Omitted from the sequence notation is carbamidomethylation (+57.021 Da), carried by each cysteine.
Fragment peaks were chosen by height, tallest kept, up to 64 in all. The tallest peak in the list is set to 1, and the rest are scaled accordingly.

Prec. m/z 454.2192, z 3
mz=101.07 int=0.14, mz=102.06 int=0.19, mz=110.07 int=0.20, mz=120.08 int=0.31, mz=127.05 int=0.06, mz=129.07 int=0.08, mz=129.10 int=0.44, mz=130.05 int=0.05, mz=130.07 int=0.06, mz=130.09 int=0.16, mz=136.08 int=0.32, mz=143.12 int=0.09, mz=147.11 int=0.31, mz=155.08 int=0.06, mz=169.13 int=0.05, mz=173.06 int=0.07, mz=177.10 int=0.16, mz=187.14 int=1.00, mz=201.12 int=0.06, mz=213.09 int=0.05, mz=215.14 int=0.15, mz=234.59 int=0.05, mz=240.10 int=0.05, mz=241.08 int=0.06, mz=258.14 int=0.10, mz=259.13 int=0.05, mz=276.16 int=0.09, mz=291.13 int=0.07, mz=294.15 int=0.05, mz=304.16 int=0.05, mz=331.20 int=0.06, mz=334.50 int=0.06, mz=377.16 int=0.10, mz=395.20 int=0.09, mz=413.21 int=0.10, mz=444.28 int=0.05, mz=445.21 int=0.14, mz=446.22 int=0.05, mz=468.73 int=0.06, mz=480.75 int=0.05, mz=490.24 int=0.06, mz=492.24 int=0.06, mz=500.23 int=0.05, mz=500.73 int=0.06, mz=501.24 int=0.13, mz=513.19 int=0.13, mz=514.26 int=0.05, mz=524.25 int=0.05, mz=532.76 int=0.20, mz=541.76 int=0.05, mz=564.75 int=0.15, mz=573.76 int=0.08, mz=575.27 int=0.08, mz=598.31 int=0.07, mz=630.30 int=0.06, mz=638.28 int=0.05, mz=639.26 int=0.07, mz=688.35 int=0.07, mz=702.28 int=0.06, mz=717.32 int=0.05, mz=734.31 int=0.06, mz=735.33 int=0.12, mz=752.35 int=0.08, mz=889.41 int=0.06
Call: TLEQHLEDTM(ox)K
Match probability: 99%
Error: +1.3 ppm
Backbone bonds with an ion: 7 of 10
Protein's organism: Homo sapiens
Neutral mass: 1359.636 Da
Residues whose order the peaks leave open: E3-Q4, E7-T9
Peak identities: 101.07 = imm Q, 102.06 = imm E, 110.07 = imm H, 129.10 = y1-H2O, 130.09 = y1-NH3, 147.11 = y1, 187.14 = a2, 215.14 = b2, 294.15 = y2, 331.20 = y3-CH4SO, 413.21 = y7-CH4SO^2, 445.21 = y7^2, 446.22 = y4-CH4SO, 500.23 = y8-H2O^2, 500.73 = y8-NH3^2, 541.76 = y9-CH4SO^2, 564.75 = y9-H2O^2, 573.76 = y9^2, 575.27 = y5-CH4SO, 630.30 = y10^2, 639.26 = y5, 688.35 = y6-CH4SO, 752.35 = y6, 889.41 = y7

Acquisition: The biological source of the sample is Homo sapiens. Tandem mass spectra were obtained by HCD.